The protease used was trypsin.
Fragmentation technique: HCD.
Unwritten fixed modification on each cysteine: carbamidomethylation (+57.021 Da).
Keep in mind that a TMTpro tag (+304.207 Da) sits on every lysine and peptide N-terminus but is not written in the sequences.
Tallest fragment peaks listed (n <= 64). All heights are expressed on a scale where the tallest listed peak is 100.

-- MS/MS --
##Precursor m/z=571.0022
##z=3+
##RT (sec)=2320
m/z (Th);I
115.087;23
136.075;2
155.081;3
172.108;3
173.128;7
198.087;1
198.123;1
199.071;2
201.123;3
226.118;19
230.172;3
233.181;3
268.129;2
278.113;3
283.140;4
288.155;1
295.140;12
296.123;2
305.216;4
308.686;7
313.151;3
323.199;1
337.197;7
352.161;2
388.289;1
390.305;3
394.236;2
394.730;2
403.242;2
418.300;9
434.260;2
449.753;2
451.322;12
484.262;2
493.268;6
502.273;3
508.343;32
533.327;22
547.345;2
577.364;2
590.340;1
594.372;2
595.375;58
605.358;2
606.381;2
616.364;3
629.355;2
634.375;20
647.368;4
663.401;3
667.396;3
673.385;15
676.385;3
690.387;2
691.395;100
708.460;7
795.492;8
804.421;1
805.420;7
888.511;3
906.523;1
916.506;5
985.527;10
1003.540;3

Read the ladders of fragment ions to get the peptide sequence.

Precursor m/z 571.0022 at 3+ works out to 1709.985 Da neutral mass.

y ladder, starting at 19.018 for water plus a proton, read from the C-terminus:
y1 451.322: +432.304 = K(+304.21)
y2 508.343: +57.021 = G
y3 595.375: +87.032 = S
y4 708.460: +113.085 = L/I
y5 795.492: +87.032 = S
Step from the last y ion to MH+: 915.50 = an open gap

b-ion series, N-terminus onward, starting at 1.007 (a proton):
b1 418.300: +417.293 = L/I with the terminal +304.21
b2 533.327: +115.027 = D
b3 634.375: +101.048 = T
b4 691.395: +57.020 = G
b6 916.506: +225.111 = a gap that fits P + Q (order open)
b7 1003.540: +87.034 = S

That gives LDTG[225.111 Da]SLSGK; these steps do not settle the rest. I and L are not distinguished.

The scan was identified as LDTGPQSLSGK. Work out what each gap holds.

The gap of 225.111 is PQ, calculated 225.111.
Peptide mass: 1709.981 Da (calculated).

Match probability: 0.99
Ions assigned: 691.395 b4, 595.375 y3, 508.343 y2, 533.327 b2, 634.375 b3, 226.118 PQ internal, 673.385 b4-18, 295.140 PQS-18 internal, 451.322 y1, 985.527 b7-18, 418.300 b1, 795.492 y5, 708.460 y4, 173.128 SL-28 internal, 916.506 b6, 305.216 intact tag, 283.140 GPQ internal, 663.401 a4, 201.123 SL internal, 155.081 GP internal, 616.364 b3-18, 313.151 PQS internal, 390.305 a1, 888.511 a6, 1003.540 b7, 577.364 y3-18, 606.381 a3, 198.123 PQ-28 internal, 906.523 y6-17, 288.155 SLS internal